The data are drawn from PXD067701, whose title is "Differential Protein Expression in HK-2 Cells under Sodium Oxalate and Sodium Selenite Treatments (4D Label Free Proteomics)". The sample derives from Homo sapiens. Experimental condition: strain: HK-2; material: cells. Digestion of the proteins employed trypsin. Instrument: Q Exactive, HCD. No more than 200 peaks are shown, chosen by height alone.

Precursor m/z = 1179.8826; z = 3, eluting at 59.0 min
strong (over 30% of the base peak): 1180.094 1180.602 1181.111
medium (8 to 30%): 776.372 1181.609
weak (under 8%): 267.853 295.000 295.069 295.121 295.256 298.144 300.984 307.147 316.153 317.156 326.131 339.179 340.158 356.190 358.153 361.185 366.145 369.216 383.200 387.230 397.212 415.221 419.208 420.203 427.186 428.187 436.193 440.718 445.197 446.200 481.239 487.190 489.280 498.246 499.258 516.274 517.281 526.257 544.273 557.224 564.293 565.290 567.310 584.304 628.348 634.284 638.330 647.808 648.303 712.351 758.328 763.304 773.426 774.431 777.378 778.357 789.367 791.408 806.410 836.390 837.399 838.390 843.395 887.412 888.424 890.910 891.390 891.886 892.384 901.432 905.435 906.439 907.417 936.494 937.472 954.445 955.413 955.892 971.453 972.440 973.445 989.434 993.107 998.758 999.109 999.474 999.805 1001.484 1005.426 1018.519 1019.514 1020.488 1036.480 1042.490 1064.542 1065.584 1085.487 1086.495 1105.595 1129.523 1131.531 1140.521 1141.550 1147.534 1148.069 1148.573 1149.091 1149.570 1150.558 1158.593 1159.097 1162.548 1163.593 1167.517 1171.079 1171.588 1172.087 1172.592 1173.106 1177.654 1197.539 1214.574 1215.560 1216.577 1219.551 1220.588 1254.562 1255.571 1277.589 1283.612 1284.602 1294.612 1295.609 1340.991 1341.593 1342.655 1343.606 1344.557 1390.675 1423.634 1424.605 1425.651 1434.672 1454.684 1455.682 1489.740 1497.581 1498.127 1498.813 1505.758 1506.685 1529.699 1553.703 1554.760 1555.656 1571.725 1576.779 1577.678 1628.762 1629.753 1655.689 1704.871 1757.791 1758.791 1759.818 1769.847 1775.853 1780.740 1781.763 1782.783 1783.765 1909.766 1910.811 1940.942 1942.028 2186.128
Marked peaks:
  307.147 y2 +C(+57.02)K
  436.193 y3 +E
  564.293 y4 +K
  340.158 y5++ +D
  776.372 y6 +P
  1147.534 y9 +EIE
  1294.612 y10 +F
  647.808 y10++
  1423.634 y11 +E
  890.910 y14++ +PEM
  955.413 y15++ +E
  1140.521 y18++ +KEL
  1219.551 y20++ +AS
  316.153 b3 +VES
  415.221 b4 +V
  544.273 b5 +E
  971.453 b9
  1628.762 b15
  1757.791 b16 +E
  887.412 y7-H2O
  1001.484 y8-NH3
  1129.523 y9-H2O
  1277.589 y10-NH3
  1131.531 y18-H2O++
  1553.703 y26-NH3++
  298.144 b3-H2O
  397.212 b4-H2O
  526.257 b5-H2O
  445.197 internal-ESVE
  487.190 internal-EPEM
  557.224 internal-PSENE
  763.304 internal-PEMEFE
  317.156 b3 iso1
  446.200 internal-ESVE iso1
  777.378 y6 iso1
  1295.609 y10 iso1
  1629.753 b15 iso1
  1758.791 b16 iso1
What it could be:
  VESVEPSENEASKELEPEMEFEIEPDKEC(+57.02)K	90%
PTMs: carbamidomethylation on C29 | Calculated mass: 3536.5698 Da | Precursor mass error: +15.9 ppm | Share of listed intensity explained: 16% | Protein: Pinin (PNN, Q9H307) | Residues: 411-440 | Residues whose order the peaks leave open: V1-S3, P6-N9, A11-S12, K13-L15, P17-M19, E22-E24, C29-K30